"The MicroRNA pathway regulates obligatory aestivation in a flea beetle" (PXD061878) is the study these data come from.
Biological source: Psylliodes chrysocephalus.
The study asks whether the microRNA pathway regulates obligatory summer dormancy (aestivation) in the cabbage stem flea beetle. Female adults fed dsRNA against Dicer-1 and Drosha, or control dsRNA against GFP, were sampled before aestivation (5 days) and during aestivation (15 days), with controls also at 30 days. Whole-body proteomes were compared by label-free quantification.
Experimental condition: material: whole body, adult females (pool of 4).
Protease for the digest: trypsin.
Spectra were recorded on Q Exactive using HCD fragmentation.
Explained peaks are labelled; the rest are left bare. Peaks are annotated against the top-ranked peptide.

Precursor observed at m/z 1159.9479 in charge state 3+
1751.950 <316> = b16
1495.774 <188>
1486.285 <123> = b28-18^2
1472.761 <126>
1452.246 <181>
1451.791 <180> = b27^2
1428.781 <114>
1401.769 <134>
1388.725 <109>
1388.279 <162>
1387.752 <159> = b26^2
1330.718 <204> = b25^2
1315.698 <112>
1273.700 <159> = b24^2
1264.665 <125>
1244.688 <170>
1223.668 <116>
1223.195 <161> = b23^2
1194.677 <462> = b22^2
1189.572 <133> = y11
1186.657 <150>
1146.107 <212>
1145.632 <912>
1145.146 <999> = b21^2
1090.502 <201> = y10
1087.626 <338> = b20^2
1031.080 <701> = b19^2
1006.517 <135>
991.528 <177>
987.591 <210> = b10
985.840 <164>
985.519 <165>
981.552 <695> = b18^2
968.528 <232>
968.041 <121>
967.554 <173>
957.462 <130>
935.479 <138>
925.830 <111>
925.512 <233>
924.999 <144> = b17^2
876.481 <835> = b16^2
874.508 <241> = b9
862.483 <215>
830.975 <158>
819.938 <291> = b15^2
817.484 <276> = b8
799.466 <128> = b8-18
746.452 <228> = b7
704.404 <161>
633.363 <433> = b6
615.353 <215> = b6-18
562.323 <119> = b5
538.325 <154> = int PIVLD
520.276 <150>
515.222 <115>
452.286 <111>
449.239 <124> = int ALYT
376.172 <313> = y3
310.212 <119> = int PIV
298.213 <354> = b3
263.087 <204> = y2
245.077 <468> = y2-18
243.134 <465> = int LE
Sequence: LALYTALAGIKPHEC(+57.02)LPIVLDVGTNNQSLLED
Confidence: 0.99
Mods: carbamidomethylation on C15
Explained intensity: 65%
Bond coverage: 22 of 31
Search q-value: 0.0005
Protein: Malic enzyme (PSYICH_LOCUS2611, A0A9P0CCI7)
Organism: Psylliodes chrysocephalus
Cleavage: one end was not made by the enzyme
Residues whose order the peaks leave open: L1-L3, Y4-T5, K11-C15, S28-L29, E31-D32